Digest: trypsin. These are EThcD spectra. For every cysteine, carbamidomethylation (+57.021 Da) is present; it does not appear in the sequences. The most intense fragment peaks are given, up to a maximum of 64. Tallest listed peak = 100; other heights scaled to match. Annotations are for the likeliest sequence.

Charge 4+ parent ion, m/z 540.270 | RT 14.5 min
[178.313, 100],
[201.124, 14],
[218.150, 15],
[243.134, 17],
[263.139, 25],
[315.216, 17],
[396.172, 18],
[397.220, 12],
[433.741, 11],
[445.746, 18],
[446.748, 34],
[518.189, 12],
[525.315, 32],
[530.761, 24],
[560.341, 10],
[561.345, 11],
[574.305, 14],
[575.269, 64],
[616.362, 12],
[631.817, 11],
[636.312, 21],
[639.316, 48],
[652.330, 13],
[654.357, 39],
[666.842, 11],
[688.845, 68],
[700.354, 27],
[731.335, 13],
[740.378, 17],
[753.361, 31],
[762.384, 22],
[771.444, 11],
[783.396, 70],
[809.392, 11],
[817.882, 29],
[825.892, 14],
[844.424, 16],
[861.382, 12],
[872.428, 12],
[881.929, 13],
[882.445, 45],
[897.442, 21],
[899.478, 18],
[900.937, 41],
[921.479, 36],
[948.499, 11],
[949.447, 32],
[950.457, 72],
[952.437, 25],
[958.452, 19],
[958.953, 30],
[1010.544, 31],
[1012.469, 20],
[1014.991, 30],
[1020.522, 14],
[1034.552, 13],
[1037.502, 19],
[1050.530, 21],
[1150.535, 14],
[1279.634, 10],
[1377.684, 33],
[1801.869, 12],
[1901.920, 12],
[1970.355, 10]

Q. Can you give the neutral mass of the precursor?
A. M = (m/z − 1.00728) × 4 = 2157.051 Da.

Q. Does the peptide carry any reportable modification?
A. No modification to report.

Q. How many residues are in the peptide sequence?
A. The peptide has 18 residues.

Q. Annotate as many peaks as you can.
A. {"652.330": "y6", "825.892": "y14 2+", "636.312": "z6", "882.445": "z8 +VF", "1010.544": "z9 +K", "574.305": "z10 2+ +H", "631.817": "z11 2+ +D", "753.361": "z13 2+ +EN", "817.882": "z14 2+ +E", "881.929": "z15 2+ +K", "950.457": "z16 2+ +H", "243.134": "b2 +IE", "397.220": "c3 +IEH", "525.315": "c4 +K", "654.357": "c5 +E", "783.396": "c6 +E", "897.442": "c7 +N", "1012.469": "c8 +D", "575.269": "c9 2+ +H", "639.316": "c10 2+ +K", "688.845": "c11 2+ +V", "762.384": "c12 2+ +F", "872.428": "c14 2+ +YG", "900.937": "c15 2+ +G", "1014.991": "c17 2+ +DL", "1377.684": "z12+H"}

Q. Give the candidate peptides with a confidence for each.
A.
#1 IEHKEENDHKVFYGGDLK, high

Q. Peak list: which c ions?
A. c3, c4, c5, c6, c7, c8, c9, c10, c11, c12, c14, c15 and c17.

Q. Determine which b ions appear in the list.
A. b2.

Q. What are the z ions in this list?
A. z6, z8, z9, z10, z11, z13, z14, z15 and z16.

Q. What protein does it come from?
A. Matrix-remodeling-associated protein 5 (MXRA5, Q9NR99), residues 2245 to 2262.